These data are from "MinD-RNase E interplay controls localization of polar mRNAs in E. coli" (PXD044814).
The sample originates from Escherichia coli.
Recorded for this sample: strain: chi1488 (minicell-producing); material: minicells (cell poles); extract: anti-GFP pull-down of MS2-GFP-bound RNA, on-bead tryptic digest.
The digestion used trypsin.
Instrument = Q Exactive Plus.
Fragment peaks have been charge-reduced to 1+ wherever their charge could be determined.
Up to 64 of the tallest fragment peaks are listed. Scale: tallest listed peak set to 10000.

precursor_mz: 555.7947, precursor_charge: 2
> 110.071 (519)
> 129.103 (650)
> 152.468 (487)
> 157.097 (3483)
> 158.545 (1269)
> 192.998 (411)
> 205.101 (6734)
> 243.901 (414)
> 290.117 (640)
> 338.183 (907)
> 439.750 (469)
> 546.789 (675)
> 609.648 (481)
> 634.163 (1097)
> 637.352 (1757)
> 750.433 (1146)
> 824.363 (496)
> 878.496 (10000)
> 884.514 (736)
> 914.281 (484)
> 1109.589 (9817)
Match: TMGAISTSSKK
Probability: 90%
Close rivals: none
Mods: none
Elemental formula: C45H83N13O17S
Theoretical neutral mass: 1109.5751 Da
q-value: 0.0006
From protein: Methyl-accepting chemotaxis protein III (trg, P05704)
Taxon: Escherichia coli
Marked peaks: 129.103 [y_1-H2O+]; 205.101 [a_2+]; 290.117 [b_3+]; 439.750 [y_9++]; 546.789 [precursor-H2O++]; 637.352 [y_6+]; 750.433 [y_7+]; 878.496 [y_9+]